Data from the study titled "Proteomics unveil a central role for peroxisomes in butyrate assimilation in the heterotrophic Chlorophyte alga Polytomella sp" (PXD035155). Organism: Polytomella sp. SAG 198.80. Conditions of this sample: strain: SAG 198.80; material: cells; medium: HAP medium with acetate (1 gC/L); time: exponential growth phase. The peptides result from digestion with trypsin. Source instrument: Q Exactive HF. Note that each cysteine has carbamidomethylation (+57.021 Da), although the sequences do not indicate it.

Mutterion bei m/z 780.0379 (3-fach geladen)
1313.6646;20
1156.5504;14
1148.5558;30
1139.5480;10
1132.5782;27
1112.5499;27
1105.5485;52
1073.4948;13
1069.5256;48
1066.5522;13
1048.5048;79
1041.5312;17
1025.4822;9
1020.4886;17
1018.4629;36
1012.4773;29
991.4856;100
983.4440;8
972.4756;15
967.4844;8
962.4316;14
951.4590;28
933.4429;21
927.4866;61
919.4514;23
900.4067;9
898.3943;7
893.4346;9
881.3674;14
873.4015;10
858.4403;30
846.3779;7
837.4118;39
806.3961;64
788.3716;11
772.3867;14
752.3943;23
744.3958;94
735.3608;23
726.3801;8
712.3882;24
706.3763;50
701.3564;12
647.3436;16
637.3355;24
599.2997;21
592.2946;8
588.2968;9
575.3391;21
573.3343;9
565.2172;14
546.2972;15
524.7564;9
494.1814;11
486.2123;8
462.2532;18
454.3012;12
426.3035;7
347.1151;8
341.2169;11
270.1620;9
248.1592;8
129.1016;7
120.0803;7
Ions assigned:
248.1592  y2
462.2532  y4
575.3391  y5
706.3763  y6
837.4118  y7
951.4590  y8
1048.5048  y9
524.7564  y9 2+
1105.5485  y10
588.2968  b4
735.3608  b5
806.3961  b6
1018.4629  b8
129.1016  y1-H2O
933.4429  y8-H2O
788.3716  b6-H2O
494.1814  internal WCF
565.2172  internal WCFA
120.0803  Imm-F
Putative peptide: KIWCFAPDTNGPNMMIDVTK 99%
Modified residues: only the fixed ones; Elemental formula: C103H160N26O30S3; Mass error: -1.6 ppm; Share of listed intensity explained: 36%; Bonds covered: 12 of 19; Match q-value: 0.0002; Protein match: Elongation factor Tu, chloroplastic (PPAR00522_LOCUS3207, A0A6U0UDS7); Residues: 635-654; Observed mass: 2337.092 Da; Residues the ladder does not order: K1-C4, P7-D8, T9-N10, D17-V18, T19-K20